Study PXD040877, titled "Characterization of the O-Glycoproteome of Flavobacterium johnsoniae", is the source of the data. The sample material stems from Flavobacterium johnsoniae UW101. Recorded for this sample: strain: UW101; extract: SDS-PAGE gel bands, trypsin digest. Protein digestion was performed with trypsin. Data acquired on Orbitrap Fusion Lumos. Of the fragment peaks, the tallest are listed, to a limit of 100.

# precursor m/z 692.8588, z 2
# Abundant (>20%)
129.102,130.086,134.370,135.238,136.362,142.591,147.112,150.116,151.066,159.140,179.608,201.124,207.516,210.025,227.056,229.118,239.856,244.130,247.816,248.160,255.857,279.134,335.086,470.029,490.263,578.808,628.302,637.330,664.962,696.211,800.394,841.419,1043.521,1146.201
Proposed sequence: LDLDKYFNQTK (firm)
Modified residues: none; Molecular formula: C63H97N15O20; Monoisotopic mass: 1383.7034 Da; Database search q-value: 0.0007; Observed mass: 1383.703 Da
Labelled peaks: y1-H2O at 129.102, y1-NH3 at 130.086, y1 at 147.112, a2 at 201.124, b2 at 229.118, internal DK at 244.130, y2 at 248.160, y4 at 490.263, y9^2+ at 578.808, y5 at 637.330, y6 at 800.394, y8 at 1043.521